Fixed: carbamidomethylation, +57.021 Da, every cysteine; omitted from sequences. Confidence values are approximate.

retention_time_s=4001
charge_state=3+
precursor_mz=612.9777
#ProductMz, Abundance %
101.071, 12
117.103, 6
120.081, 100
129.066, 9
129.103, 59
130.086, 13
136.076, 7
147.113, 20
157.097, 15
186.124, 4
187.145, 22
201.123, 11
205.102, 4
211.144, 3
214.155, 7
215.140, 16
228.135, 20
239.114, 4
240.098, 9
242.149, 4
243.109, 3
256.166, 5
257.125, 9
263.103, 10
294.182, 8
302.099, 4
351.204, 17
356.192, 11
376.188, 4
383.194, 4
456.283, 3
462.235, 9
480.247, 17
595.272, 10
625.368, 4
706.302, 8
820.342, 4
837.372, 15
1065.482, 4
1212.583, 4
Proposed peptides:
1. GVVQQIFDINQDEGFK - high
Modifications: none | Chemical formula: C82H125N21O27 | Error: +3.2 ppm | Backbone bonds with an ion: 10 of 15
Ions assigned: 101.07 = Imm-Q; 120.08 = Imm-F; 129.10 = a2; 130.09 = y1-NH3; 147.11 = y1; 157.10 = b2; 214.16 = int QI-CO; 228.14 = int VQ; 242.15 = int QI; 243.11 = int NQ; 256.17 = b3; 257.13 = int QQ; 263.10 = int FD; 294.18 = y2; 302.10 = int DEG; 351.20 = y3; 356.19 = int VQQ; 376.19 = int IFD; 462.24 = y4-H2O; 480.25 = y4; 595.27 = y5; 625.37 = b6; 706.30 = y6-NH3; 820.34 = y7-NH3; 837.37 = y7; 1065.48 = y9

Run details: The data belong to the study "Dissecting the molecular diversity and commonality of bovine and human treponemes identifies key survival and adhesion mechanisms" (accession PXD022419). Sample conditions: material: cell pellet. The peptides result from digestion with trypsin. The measurements were made on Q Exactive.